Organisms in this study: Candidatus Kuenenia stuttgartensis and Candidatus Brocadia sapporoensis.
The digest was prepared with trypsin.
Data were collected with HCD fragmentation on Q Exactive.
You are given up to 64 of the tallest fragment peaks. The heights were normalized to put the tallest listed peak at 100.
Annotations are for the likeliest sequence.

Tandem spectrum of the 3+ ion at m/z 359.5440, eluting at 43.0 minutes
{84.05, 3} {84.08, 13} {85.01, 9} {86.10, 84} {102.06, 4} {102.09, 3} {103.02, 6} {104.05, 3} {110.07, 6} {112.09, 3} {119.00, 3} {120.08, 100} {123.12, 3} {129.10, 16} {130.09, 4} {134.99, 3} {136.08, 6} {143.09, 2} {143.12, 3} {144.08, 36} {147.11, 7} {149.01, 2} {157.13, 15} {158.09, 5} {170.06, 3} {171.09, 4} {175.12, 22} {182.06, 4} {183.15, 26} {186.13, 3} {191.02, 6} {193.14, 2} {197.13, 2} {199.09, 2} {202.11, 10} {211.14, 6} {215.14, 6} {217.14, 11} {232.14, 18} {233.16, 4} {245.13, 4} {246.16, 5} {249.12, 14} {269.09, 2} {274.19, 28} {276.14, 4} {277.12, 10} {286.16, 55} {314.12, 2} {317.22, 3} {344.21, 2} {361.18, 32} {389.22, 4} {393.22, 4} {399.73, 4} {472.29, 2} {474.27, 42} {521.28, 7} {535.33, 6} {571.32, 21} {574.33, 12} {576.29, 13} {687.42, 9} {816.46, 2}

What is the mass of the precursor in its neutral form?
Taking the proton mass 1.00728 off the m/z and then multiplying by 3 gives 1075.610 Da.

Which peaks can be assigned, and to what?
[(120.08, "imm. F"), (86.10, "imm. L/I"), (274.19, "y2"), (175.12, "y1"), (84.08, "imm. K-NH3"), (574.33, "y5"), (687.42, "y6"), (158.09, "y1-NH3"), (233.16, "a2"), (399.73, "y7-H2O++"), (102.06, "imm. E"), (389.22, "y3"), (84.05, "imm. E-H2O"), (112.09, "imm. R-NH3"), (816.46, "y7"), (344.21, "y6++")]

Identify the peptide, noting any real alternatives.
LFELGKDVR
Certainty: almost certain, 98%

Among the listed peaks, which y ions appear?
y1, y2, y3, y5, y6 and y7.

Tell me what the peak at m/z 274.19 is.
m/z 274.19 = y2; the last 2 residues (VR), charge 1+.

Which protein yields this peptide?
uroporphyrinogen-III C-methyltransferase (cobA, Q1Q2H6, Kuenenia stuttgartiensis), residues 323 to 331 (shared; other genes: 1).